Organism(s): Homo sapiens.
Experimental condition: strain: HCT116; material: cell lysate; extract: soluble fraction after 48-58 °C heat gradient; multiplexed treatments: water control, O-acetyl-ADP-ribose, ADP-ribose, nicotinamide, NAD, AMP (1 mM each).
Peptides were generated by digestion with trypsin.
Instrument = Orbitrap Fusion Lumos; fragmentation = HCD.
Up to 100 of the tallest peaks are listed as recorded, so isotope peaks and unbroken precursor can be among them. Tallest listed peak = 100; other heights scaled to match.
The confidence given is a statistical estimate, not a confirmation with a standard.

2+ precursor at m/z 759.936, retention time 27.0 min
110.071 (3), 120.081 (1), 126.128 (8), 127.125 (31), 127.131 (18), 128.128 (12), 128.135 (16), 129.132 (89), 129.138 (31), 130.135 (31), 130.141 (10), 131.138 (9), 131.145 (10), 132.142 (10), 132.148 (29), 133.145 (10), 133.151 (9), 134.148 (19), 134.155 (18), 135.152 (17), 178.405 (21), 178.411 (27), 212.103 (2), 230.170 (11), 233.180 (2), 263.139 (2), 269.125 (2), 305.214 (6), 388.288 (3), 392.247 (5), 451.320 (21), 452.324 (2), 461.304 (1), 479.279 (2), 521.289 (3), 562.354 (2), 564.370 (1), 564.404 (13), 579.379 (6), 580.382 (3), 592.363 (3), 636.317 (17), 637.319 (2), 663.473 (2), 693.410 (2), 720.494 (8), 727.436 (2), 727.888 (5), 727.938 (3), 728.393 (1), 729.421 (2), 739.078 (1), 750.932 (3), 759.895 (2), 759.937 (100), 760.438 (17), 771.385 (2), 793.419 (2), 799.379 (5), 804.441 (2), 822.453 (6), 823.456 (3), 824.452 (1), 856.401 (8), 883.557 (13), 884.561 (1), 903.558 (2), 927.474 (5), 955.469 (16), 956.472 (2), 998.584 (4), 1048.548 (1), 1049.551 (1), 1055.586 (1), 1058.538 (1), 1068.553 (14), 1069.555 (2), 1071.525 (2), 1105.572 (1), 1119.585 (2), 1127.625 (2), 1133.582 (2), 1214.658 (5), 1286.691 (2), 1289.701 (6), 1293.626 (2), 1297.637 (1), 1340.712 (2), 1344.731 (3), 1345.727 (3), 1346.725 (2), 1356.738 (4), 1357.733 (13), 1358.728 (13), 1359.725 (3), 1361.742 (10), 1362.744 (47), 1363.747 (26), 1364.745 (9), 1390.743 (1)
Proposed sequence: [+304.2071]-SEDYGVLK[+304.2071] 99%
Mods: a TMTpro tag on the N-terminus and a TMTpro tag on K8
Elemental formula: C56[13C]14H113N11[15N]4O21
Matched intensity: 69%
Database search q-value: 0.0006
Termini: one end was not made by the enzyme
Order taken from the database: none
Fragment assignments:
- 126.128: tag reporter
- 127.125: tag reporter
- 127.131: tag reporter
- 128.128: tag reporter
- 128.135: tag reporter
- 129.132: tag reporter
- 129.138: tag reporter
- 130.135: tag reporter
- 130.141: tag reporter
- 131.138: tag reporter
- 131.145: tag reporter
- 132.142: tag reporter
- 132.148: tag reporter
- 133.145: tag reporter
- 133.151: tag reporter
- 134.148: tag reporter
- 134.155: tag reporter
- 135.152: tag reporter
- 305.214: cleaved tag
- 392.247: b1
- 451.320: y1
- 452.324: y1 isotope
- 521.289: b2
- 564.404: y2
- 636.317: b3
- 637.319: b3 isotope
- 663.473: y3
- 720.494: y4
- 750.932: p-H2O 2+
- 759.937: p 2+
- 760.438: p 2+ isotope
- 771.385: a4
- 799.379: b4
- 856.401: b5
- 883.557: y5
- 884.561: y5 isotope
- 927.474: a6
- 955.469: b6
- 956.472: b6 isotope
- 998.584: y6
- 1068.553: b7
- 1069.555: b7 isotope
- 1127.625: y7